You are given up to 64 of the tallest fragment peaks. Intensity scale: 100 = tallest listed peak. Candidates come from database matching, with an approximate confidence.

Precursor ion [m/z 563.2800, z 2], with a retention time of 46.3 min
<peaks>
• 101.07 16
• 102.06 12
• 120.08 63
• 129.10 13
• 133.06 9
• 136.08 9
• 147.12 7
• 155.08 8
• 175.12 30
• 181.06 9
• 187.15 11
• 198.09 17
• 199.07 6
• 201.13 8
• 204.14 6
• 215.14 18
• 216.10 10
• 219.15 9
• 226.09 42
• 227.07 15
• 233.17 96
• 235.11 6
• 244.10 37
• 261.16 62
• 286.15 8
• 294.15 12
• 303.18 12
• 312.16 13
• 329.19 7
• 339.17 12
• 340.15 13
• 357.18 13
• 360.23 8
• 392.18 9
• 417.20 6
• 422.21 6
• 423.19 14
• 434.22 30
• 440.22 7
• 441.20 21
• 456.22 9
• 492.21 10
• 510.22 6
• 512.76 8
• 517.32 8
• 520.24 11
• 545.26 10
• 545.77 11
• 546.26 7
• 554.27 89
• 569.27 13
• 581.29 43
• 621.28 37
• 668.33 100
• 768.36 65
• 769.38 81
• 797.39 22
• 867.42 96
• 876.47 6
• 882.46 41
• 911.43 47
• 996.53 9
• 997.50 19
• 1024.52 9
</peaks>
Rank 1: QDLTSFMQR (prob. 99%)
PTMs: none
Monoisotopic mass: 1124.5284 Da
Mass error: +15.1 ppm
Matched intensity: 51%
Bonds covered: 7 of 8
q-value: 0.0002
From protein: Xaa-Pro peptidase family protein (RAK27_06800, A0AAW9K7V1)
Protein positions: 127-135
Protein's organism: Carnobacterium maltaromaticum
Measured neutral mass: 1124.545 Da
Assignments:
mz,ion
175.12,y1
434.22,y3
581.29,y4
668.33,y5
769.38,y6
882.46,y7
997.50,y8
244.10,b2
357.18,b3
545.26,b5
286.15,y2-NH3
417.20,y3-NH3
226.09,b2-H2O
227.07,b2-NH3
339.17,b3-H2O
340.15,b3-NH3
440.22,b4-H2O
441.20,b4-NH3
101.07,a1
216.10,a2
329.19,a3
554.27,p-H2O²⁺
187.15,internal-LT-CO
215.14,internal-LT
235.11,internal-SF
120.08,Imm-F

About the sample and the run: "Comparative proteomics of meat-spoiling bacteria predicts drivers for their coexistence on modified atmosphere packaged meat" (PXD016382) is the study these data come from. Sample conditions: material: bacterial cells; medium: meat simulation medium; time: exponential growth phase. Digested with trypsin. Acquisition details: instrument Q Exactive HF-X, fragmentation HCD.